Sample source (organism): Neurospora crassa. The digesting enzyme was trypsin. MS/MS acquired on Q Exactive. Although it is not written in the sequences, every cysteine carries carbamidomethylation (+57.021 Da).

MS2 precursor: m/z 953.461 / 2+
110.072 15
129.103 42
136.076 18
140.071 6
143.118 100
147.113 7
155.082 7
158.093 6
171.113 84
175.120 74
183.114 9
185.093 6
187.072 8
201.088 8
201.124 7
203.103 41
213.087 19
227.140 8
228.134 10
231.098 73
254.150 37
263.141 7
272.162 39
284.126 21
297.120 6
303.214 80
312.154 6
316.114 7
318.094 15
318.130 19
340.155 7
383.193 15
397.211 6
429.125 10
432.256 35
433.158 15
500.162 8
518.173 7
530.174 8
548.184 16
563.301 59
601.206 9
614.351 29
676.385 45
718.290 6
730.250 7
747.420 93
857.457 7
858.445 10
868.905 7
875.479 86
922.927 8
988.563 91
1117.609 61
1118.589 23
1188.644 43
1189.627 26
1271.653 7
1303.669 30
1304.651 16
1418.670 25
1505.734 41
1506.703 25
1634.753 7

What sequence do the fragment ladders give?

Converting the precursor at m/z 953.461 (2+) to neutral mass gives 1904.907 Da.

y ladder, read from the C-terminal end, beginning with water plus a proton (19.018):
y1 175.120: +156.102 = R
y2 303.214: +128.094 = K
y3 432.256: +129.042 = E
y4 563.301: +131.045 = M
y5 676.385: +113.084 = L/I
y6 747.420: +71.035 = A
y7 875.479: +128.059 = Q
y8 988.563: +113.084 = L/I
y9 1117.609: +129.046 = E
y10 1188.644: +71.035 = A
y11 1303.669: +115.025 = D
y13 1505.734: +202.065 = a gap, perhaps A + M, or D + S
The last y ion falls 400.18 short of MH+, which corresponds to a gap, left open

b series, N-terminal residue first, counted from a proton (1.007):
b2 171.113: +170.106 = a gap, perhaps A + V, or G + L/I
b3 272.162: +101.049 = T
b ion 718.290: +446.128 = a gap, left open

Between the cleavages of b 272.162 and y 1505.734, by the precursor mass: 129.03 = E

From these steps alone: (170.106 Da)TE(202.065 Da)DAELQALMEKR. Leu and Ile weigh the same, so both are written L.

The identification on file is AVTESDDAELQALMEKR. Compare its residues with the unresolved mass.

170.106 = AV (calculated 170.106)
202.065 = SD (calculated 202.059)
Total: 1904.915 Da calculated, 1904.907 Da from the precursor.

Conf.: 0.99
Peak assignments: 143.12 is a2 | 158.09 is y1-NH3 | 171.11 is b2 | 175.12 is y1 | 183.11 is VT-H2O internal | 187.07 is DA internal | 201.09 is AE internal | 201.12 is VT internal | 203.10 is TE-CO internal | 213.09 is TE-H2O internal | 231.10 is TE internal | 254.15 is b3-H2O | 272.16 is b3 | 303.21 is y2 | 316.11 is DAE internal | 318.09 is SDD internal | 318.13 is TES internal | 383.19 is b4-H2O | 432.26 is y3 | 433.16 is TESD internal | 563.30 is y4 | 676.39 is y5 | 718.29 is b7 | 747.42 is y6 | 857.46 is y7-H2O | 858.45 is y7-NH3 | 875.48 is y7 | 988.56 is y8 | 1117.61 is y9 | 1188.64 is y10 | 1303.67 is y11 | 1505.73 is y13 | 1634.75 is y14